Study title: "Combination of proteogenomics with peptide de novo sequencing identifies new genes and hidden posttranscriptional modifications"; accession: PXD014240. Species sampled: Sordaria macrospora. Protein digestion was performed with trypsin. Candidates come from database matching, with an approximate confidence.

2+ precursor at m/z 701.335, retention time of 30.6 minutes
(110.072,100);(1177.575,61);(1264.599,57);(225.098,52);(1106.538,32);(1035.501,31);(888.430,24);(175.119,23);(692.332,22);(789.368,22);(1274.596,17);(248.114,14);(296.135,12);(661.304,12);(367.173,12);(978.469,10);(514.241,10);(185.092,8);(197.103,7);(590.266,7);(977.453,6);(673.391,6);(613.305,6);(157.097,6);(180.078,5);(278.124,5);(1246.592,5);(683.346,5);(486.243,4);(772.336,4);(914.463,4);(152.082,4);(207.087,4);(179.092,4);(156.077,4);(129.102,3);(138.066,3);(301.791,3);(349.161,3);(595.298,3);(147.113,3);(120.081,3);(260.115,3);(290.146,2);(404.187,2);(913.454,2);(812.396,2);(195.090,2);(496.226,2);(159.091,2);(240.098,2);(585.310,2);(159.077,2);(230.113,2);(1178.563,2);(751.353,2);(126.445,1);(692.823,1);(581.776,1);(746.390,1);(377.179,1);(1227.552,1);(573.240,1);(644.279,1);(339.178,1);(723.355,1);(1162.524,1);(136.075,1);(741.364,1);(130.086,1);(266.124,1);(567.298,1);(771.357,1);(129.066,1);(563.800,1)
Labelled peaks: 175.119 -> y1 +R, 290.146 -> y2 +D, 404.187 -> y3 +N, 590.266 -> y4 +W, 661.304 -> y5 +A, 789.368 -> y6 +Q, 888.430 -> y7 +V, 1035.501 -> y8 +F, 1106.538 -> y9 +A, 1177.575 -> y10 +A, 1264.599 -> y11 +S, 225.098 -> b2 +HS, 296.135 -> b3 +A, 367.173 -> b4 +A, 514.241 -> b5 +F, 613.305 -> b6 +V, 741.364 -> b7 +Q, 1227.552 -> b11, 573.240 -> y4-NH3, 644.279 -> y5-NH3, 771.357 -> y6-H2O, 772.336 -> y6-NH3, 1246.592 -> y11-H2O, 207.087 -> b2-H2O, 278.124 -> b3-H2O, 349.161 -> b4-H2O, 496.226 -> b5-H2O, 595.298 -> b6-H2O, 723.355 -> b7-H2O, 197.103 -> a2, 339.178 -> a4, 486.243 -> a5, 585.310 -> a6, 692.332 -> prec-H2O(2+), 692.823 -> prec-NH3(2+), 159.077 -> int. SA, 230.113 -> int. SAA, 377.179 -> int. SAAF, 110.072 -> Imm-H, 120.081 -> Imm-F, 159.091 -> Imm-W
Possible peptides:
1) HSAAFVQAWNDR (99%)
Mods: none | Intensity explained: 81% | Bond coverage: 11 of 11 | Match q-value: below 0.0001 | Source protein: Uncharacterized protein (SMACR_03655, A0A8S8ZZW3) | Species: Sordaria macrospora | Neutral mass: 1400.655 Da